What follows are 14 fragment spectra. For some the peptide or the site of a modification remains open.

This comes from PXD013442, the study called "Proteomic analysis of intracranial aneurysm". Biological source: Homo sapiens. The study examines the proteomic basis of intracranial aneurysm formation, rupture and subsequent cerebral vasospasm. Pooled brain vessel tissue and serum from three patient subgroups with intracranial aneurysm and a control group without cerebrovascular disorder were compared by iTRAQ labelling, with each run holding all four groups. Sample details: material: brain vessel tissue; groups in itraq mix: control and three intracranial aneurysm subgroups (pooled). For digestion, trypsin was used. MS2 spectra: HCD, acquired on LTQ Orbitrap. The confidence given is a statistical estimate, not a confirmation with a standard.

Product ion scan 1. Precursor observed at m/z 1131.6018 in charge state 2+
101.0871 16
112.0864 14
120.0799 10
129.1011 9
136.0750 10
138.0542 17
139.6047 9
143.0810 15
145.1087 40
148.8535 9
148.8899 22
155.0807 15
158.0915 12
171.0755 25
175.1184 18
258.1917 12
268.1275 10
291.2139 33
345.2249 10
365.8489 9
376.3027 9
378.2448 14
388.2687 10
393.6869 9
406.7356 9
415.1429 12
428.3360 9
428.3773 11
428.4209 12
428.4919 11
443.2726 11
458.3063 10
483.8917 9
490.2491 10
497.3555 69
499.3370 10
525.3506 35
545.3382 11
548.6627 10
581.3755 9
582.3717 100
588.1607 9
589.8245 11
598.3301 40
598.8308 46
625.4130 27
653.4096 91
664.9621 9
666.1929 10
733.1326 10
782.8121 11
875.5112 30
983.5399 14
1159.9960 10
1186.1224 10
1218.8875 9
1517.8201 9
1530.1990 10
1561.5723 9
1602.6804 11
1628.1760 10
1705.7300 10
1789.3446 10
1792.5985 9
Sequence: [iTRAQ4plex]-LGPLGAP[Oxidation]GEDGRP[Oxidation]GPP[Oxidation]GSIGIR - 0.35; alternatively anything else - 0.65
Labelled peaks: 175.1184: y1, 345.2249: y3, 458.3063: y4, 545.3382: y5, 598.3301: y12(2+), 258.1917: b1, 525.3506: b4, 582.3717: b5, 653.4096: b6, 158.0915: y1-NH3, 497.3555: a4, 625.4130: a6, 268.1275: internal P[Oxidation]GP, 415.1429: internal P[Oxidation]GED, 112.0864: immonium R-NH3, 145.1087: whole tag, 598.8308: y12(2+) M+1

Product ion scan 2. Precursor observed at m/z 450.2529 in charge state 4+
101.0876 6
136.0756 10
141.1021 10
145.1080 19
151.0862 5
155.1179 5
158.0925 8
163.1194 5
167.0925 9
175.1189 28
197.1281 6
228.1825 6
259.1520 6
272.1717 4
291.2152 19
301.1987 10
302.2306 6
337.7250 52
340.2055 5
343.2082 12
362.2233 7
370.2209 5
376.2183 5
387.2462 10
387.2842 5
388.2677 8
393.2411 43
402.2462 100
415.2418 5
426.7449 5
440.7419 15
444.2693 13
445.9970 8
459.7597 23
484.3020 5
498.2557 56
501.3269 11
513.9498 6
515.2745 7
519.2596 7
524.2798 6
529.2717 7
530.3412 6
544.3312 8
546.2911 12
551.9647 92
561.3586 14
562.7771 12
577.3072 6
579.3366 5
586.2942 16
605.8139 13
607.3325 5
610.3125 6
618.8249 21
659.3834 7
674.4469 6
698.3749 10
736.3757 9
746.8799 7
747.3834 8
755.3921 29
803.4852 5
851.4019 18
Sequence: none found

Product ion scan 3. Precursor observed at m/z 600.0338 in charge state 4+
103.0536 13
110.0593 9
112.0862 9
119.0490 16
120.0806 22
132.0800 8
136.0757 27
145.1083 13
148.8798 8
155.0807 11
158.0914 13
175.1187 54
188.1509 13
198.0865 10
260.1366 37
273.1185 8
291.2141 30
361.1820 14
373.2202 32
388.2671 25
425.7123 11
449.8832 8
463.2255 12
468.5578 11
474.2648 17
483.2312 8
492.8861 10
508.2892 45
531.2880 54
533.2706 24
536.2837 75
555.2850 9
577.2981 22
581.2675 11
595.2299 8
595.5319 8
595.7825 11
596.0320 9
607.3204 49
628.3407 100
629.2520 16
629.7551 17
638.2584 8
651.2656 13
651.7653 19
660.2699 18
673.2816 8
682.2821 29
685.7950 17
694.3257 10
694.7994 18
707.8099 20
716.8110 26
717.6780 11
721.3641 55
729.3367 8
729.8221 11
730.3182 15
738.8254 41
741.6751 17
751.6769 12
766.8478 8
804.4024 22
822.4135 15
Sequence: not identified

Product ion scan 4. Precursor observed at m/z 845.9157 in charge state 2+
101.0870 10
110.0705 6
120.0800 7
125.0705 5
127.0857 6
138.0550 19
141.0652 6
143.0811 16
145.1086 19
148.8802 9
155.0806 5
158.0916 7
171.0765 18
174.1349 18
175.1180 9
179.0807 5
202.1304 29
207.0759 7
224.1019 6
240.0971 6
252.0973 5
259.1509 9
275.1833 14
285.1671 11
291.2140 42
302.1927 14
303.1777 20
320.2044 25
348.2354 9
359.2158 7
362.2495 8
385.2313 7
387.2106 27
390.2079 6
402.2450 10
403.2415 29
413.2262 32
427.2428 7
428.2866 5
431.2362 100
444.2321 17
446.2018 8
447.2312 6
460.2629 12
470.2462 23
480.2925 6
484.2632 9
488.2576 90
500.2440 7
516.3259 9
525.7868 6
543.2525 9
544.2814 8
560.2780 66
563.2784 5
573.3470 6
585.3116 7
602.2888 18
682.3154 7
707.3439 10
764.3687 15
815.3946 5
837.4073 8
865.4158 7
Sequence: [iTRAQ4plex]-GTQGPP[Oxidation]GATGFP[Oxidation]GSAGR - 0.70; alternatively anything else - 0.30
Labelled peaks: 175.1180: y1, 390.2079: y4, 447.2312: y5, 560.2780: y6, 707.3439: y7, 764.3687: y8, 865.4158: y9, 602.2888: y13(2+), 202.1304: b1, 303.1777: b2, 431.2362: b3, 488.2576: b4, 585.3116: b5, 158.0916: y1-NH3, 543.2525: y6-NH3, 285.1671: b2-H2O, 413.2262: b3-H2O, 470.2462: b4-H2O, 174.1349: a1, 275.1833: a2, 403.2415: a3, 460.2629: a4, 837.4073: precursor-NH3(2+), 127.0857: internal GP-CO, 143.0811: internal P[Oxidation]G-CO, 155.0806: internal GP, 171.0765: internal P[Oxidation]G, 120.0800: immonium F, 145.1086: whole tag

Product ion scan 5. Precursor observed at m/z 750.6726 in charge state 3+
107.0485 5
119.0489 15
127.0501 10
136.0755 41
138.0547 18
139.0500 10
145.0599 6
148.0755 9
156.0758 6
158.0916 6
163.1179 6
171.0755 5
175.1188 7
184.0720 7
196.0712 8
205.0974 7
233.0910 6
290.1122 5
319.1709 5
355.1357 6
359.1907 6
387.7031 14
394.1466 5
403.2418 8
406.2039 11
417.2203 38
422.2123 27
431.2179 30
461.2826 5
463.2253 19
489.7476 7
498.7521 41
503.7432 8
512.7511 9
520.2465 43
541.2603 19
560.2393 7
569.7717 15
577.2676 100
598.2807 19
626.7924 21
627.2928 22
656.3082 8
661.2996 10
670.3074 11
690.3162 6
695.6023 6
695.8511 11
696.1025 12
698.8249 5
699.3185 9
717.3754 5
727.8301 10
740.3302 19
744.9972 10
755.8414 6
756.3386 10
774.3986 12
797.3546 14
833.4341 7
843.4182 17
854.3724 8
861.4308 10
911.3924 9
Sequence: [iTRAQ4plex]-GSR[Methyl]GGSGGSYGGGGSGGGYGGGSGSR - 0.80; alternatively anything else - 0.20
Labelled peaks: 175.1188: y1, 319.1709: y3, 406.2039: y4, 463.2253: y5, 520.2465: y6, 577.2676: y7, 740.3302: y8, 797.3546: y9, 854.3724: y10, 911.3924: y11, 717.3754: b7, 359.1907: b7(2+), 774.3986: b8, 387.7031: b8(2+), 861.4308: b9, 431.2179: b9(2+), 512.7511: b10(2+), 541.2603: b11(2+), 569.7717: b12(2+), 598.2807: b13(2+), 626.7924: b14(2+), 670.3074: b15(2+), 698.8249: b16(2+), 755.8414: b18(2+), 158.0916: y1-NH3, 560.2393: y7-NH3, 843.4182: b9-H2O, 422.2123: b9-H2O(2+), 503.7432: b10-H2O(2+), 661.2996: b15-H2O(2+), 833.4341: a9, 744.9972: precursor-NH3(3+), 127.0501: internal GS-H2O, 145.0599: internal GS, 136.0755: immonium Y, 627.2928: b14(2+) M+1, 756.3386: b18(2+) M+1

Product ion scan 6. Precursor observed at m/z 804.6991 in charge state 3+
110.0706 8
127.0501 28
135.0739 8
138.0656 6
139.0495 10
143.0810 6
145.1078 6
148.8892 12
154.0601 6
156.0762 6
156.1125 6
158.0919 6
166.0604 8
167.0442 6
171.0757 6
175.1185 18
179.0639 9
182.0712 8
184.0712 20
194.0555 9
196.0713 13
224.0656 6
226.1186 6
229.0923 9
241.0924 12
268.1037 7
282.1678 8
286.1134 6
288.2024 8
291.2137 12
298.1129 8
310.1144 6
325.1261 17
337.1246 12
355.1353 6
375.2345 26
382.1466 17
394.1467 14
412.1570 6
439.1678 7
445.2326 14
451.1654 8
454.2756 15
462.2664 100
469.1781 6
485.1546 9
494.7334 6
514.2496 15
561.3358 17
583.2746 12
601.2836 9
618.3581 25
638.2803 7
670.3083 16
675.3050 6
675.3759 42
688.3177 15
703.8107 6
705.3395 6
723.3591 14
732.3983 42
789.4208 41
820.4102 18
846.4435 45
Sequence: [iTRAQ4plex]-HYSSSRSGGGGGGGGC[Carbamidomethyl]GGGGGVSSLR as its M+1 isotope - 0.90
Molecular formula: C91[13C]3H151N36[15N]O36S
Protein: Keratin, type I cytoskeletal 10 (KRT10, P13645)
Labelled peaks: 175.1185: y1, 288.2024: y2, 375.2345: y3, 462.2664: y4, 561.3358: y5, 618.3581: y6, 675.3759: y7, 732.3983: y8, 789.4208: y9, 846.4435: y10, 282.1678: b1, 445.2326: b2, 158.0919: y1-NH3, 514.2496: b3-H2O, 601.2836: b4-H2O, 688.3177: b5-H2O, 494.7334: b8-H2O(2+), 229.0923: internal GGGG, 110.0706: immonium H, 145.1078: whole tag

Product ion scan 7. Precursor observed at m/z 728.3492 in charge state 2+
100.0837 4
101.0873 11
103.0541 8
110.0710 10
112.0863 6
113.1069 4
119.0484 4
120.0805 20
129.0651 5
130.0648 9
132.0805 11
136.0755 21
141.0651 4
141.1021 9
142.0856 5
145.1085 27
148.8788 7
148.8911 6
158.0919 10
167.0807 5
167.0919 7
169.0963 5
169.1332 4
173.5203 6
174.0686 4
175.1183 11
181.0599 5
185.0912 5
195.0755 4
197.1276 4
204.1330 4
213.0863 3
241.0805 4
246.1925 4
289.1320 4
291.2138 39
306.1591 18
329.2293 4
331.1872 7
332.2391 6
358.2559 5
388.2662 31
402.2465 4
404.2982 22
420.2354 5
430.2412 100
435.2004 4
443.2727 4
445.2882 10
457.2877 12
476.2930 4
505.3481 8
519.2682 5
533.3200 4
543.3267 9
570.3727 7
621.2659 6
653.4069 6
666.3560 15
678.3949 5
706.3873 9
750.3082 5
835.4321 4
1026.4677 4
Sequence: [iTRAQ4plex]-LGDLYEE[Carbamidomethyl]EMR - 0.70; alternatively [iTRAQ4plex]-LGDLYEEE[Carbamidomethyl]MR - 0.05; alternatively anything else - 0.25
Localization is not certain.
Labelled peaks (best match): 175.1183: y1, 306.1591: y2, 435.2004: y3, 621.2659: y4, 750.3082: y5, 430.2412: b3, 543.3267: b4, 706.3873: b5, 835.4321: b6, 158.0919: y1-NH3, 289.1320: y2-NH3, 402.2465: a3, 678.3949: a5, 112.0863: immonium R-NH3, 136.0755: immonium Y, 145.1085: whole tag

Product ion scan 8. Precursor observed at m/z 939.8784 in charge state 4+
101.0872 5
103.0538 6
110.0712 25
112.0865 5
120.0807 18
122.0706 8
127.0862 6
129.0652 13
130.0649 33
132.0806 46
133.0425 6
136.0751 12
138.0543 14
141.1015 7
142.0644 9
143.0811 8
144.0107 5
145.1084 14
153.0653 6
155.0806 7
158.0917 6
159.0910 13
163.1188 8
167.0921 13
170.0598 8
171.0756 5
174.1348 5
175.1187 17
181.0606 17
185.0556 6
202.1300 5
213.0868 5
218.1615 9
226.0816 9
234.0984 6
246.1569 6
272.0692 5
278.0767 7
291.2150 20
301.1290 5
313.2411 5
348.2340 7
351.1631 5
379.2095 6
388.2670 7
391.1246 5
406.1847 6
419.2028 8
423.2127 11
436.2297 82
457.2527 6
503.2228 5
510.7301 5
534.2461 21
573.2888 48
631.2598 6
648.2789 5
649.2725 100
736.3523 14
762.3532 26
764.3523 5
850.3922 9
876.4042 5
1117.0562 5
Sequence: [iTRAQ4plex]-TC[Carbamidomethyl]QDINEC[Carbamidomethyl]ETTNEC[Carbamidomethyl]REDEMC[Carbamidomethyl]WNYHGGFR as its M+1 isotope - 0.85; alternatively anything else - 0.15
Molecular formula: C148[13C]3H223N46[15N]O56S5
Protein: EGF-containing fibulin-like extracellular matrix protein 1 (EFEMP1, Q12805)
Labelled peaks: 175.1187: y1, 379.2095: y3, 436.2297: y4, 573.2888: y5, 736.3523: y6, 850.3922: y7, 246.1569: b1, 406.1847: b2, 534.2461: b3, 649.2725: b4, 762.3532: b5, 876.4042: b6, 158.0917: y1-NH3, 419.2028: y4-NH3, 631.2598: b4-H2O, 218.1615: a1, 301.1290: internal WN, 391.1246: internal C[Carbamidomethyl]ET, 110.0712: immonium H, 112.0865: immonium R-NH3, 120.0807: immonium F, 133.0425: immonium C(cam), 136.0751: immonium Y, 159.0910: immonium W, 145.1084: whole tag

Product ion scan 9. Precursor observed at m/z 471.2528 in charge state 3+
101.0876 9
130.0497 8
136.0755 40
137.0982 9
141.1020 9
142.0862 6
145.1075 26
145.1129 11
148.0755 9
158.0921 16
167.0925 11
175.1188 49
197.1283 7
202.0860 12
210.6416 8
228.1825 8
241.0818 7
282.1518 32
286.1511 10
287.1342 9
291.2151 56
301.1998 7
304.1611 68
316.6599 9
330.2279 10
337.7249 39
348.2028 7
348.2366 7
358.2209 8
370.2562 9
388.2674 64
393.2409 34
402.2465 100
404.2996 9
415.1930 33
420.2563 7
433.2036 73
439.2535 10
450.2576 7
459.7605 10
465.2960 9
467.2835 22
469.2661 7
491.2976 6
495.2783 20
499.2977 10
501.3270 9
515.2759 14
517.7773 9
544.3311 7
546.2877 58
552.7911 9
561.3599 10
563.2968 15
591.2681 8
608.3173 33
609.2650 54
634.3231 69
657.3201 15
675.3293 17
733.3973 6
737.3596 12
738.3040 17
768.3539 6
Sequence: [iTRAQ4plex]-YE[Carbamidomethyl]DEINK[iTRAQ4plex]R - 0.70; alternatively [iTRAQ4plex]-YED[Carbamidomethyl]EINK[iTRAQ4plex]R - 0.05; alternatively anything else - 0.25
Localization is not certain.
Labelled peaks (best match): 175.1188: y1, 561.3599: y3, 337.7249: y4(2+), 402.2465: y5(2+), 459.7605: y6(2+), 552.7911: y7(2+), 609.2650: b3, 738.3040: b4, 158.0921: y1-NH3, 544.3311: y3-NH3, 393.2409: y5-H2O(2+), 136.0755: immonium Y, 145.1075: whole tag

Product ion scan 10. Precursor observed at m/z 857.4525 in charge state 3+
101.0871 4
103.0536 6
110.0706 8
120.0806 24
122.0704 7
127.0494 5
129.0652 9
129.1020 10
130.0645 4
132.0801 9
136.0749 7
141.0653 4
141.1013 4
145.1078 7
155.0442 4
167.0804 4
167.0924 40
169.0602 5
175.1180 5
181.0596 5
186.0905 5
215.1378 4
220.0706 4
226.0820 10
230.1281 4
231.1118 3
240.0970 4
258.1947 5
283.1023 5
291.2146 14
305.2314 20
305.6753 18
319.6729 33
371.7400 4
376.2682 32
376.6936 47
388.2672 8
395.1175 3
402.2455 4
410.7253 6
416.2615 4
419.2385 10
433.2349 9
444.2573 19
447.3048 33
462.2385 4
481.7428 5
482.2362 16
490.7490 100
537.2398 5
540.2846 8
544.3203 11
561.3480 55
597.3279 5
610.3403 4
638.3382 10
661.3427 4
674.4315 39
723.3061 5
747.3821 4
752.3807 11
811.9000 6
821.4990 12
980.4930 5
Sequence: [iTRAQ4plex]-LGEH[Carbamidomethyl]NIEVLEGNEQFINAAK[iTRAQ4plex] - 0.40; alternatively anything else - 0.60
Labelled peaks: 291.2146: y1, 258.1947: b1, 444.2573: b3, 638.3382: b4, 319.6729: b4(2+), 752.3807: b5, 376.6936: b5(2+), 433.2349: b6(2+), 416.2615: a3, 610.3403: a4, 110.0706: immonium H, 120.0806: immonium F, 145.1078: whole tag

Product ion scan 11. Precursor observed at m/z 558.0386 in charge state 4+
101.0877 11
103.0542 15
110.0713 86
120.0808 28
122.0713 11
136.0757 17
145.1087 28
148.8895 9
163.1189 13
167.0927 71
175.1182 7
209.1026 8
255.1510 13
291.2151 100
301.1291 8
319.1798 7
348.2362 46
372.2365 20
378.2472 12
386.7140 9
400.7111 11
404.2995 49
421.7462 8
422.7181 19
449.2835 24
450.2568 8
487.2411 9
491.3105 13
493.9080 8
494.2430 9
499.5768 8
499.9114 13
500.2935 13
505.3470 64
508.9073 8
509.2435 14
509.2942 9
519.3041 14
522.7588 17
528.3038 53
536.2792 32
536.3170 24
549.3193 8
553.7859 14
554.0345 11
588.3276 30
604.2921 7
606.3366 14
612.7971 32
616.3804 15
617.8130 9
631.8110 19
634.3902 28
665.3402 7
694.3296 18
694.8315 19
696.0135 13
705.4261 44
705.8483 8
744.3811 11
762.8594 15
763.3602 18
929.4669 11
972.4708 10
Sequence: [iTRAQ4plex]-LNFSHGTH[Carbamidomethyl]EYHAETIK[iTRAQ4plex] - 0.30; alternatively [iTRAQ4plex]-LNFSH[Carbamidomethyl]GTHEYHAETIK[iTRAQ4plex] - 0.30; alternatively [iTRAQ4plex]-LNFSHGTHE[Carbamidomethyl]YHAETIK[iTRAQ4plex] - 0.10; alternatively anything else - 0.30
Localization is not certain.
Labelled peaks (best match): 291.2151: y1, 404.2995: y2, 505.3470: y3, 634.3902: y4, 705.4261: y5, 421.7462: y6(2+), 372.2365: b2, 519.3041: b3, 606.3366: b4, 400.7111: b6(2+), 612.7971: b9(2+), 694.3296: b10(2+), 762.8594: b11(2+), 508.9073: b11(3+), 616.3804: y4-H2O, 588.3276: b4-H2O, 491.3105: a3, 553.7859: precursor-NH3(4+), 209.1026: internal HA, 301.1291: internal YH, 110.0713: immonium H, 120.0808: immonium F, 136.0757: immonium Y, 145.1087: whole tag, 509.2435: b11(3+) M+1, 554.0345: precursor-NH3(4+) M+1, 694.8315: b10(2+) M+1, 763.3602: b11(2+) M+1

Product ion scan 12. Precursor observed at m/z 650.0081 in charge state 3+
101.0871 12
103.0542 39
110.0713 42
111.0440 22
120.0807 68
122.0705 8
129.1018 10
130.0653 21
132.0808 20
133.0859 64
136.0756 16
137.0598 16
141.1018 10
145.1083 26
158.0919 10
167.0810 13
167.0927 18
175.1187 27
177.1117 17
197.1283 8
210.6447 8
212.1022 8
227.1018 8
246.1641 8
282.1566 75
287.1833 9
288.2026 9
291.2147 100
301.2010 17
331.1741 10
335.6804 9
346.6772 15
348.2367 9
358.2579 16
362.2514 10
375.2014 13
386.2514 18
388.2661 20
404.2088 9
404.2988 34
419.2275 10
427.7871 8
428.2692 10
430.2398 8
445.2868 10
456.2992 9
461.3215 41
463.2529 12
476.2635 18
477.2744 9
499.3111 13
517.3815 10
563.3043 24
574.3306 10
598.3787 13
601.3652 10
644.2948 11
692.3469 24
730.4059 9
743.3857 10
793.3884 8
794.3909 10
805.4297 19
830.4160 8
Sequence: [iTRAQ4plex]-RFDEILEASD[Dehydrated]GIMVAR - 0.35; alternatively anything else - 0.65
Labelled peaks: 175.1187: y1, 476.2635: y4, 743.3857: y7, 830.4160: y8, 563.3043: b3, 282.1566: b3(2+), 692.3469: b4, 346.6772: b4(2+), 805.4297: b5, 158.0919: y1-NH3, 793.3884: b13-H2O(2+), 120.0807: immonium F, 145.1083: whole tag

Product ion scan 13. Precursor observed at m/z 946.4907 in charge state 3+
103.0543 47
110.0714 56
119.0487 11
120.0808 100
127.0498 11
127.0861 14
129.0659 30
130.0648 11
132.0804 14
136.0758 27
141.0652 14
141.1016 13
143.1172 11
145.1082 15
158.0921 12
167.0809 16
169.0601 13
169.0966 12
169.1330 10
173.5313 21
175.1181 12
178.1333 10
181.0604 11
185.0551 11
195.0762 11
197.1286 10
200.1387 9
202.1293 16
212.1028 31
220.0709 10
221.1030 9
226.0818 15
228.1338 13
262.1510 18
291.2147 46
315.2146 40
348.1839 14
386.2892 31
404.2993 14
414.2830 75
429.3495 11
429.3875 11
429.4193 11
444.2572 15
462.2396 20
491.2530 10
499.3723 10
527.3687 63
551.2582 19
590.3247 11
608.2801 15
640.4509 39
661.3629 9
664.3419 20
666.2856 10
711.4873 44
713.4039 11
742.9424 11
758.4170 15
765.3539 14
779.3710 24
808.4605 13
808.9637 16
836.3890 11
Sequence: [iTRAQ4plex]-GLVLIAFSQYLQQC[Carbamidomethyl]PFDEH[Carbamidomethyl]VK[iTRAQ4plex] - 0.30; alternatively [iTRAQ4plex]-GLVLIAFSQYLQQC[Carbamidomethyl]PFDE[Carbamidomethyl]HVK[iTRAQ4plex] - 0.10; alternatively anything else - 0.60
Localization is not certain.
Labelled peaks (best match): 291.2147: y1, 713.4039: y4, 202.1293: b1, 315.2146: b2, 414.2830: b3, 527.3687: b4, 640.4509: b5, 711.4873: b6, 608.2801: y8-NH3(2+), 386.2892: a3, 499.3723: a4, 110.0714: immonium H, 120.0808: immonium F, 136.0758: immonium Y, 145.1082: whole tag

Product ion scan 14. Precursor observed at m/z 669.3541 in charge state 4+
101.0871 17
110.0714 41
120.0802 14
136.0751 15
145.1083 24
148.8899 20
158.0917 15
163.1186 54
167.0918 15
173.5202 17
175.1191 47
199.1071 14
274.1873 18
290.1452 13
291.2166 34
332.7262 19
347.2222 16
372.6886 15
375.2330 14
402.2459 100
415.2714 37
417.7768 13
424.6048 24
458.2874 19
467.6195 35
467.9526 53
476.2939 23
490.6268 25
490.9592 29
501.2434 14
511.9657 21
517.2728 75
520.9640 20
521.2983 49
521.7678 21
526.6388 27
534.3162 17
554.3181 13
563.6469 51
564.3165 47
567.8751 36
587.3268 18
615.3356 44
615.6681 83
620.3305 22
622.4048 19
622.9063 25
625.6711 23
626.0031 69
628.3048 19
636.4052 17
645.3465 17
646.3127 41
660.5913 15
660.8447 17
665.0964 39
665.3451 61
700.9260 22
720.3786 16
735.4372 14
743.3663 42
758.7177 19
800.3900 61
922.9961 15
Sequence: [iTRAQ4plex]-K[iTRAQ4plex]FQGIK[iTRAQ4plex]HEC[Carbamidomethyl]QANGPEDLNR as its M+1 isotope - 0.75; alternatively [iTRAQ4plex]-K[iTRAQ4plex]FQGIK[iTRAQ4plex]HEC[Carbamidomethyl]QAN[Deamidated]GPEDLNR - 0.25
The extra dalton could be deamidation or an isotope peak.
Protein: Destrin (DSTN, P60981)
Labelled peaks (best match): 175.1191: y1, 402.2459: y3, 517.2728: y4, 646.3127: y5, 743.3663: y6, 800.3900: y7, 375.2330: b4(2+), 567.8751: b6(2+), 636.4052: b7(2+), 424.6048: b7(3+), 700.9260: b8(2+), 467.6195: b8(3+), 520.9640: b9(3+), 563.6469: b10(3+), 587.3268: b11(3+), 158.0917: y1-NH3, 628.3048: y5-H2O, 110.0714: immonium H, 120.0802: immonium F, 145.1083: whole tag, 467.9526: b8(3+) M+1, 521.2983: b9(3+) M+1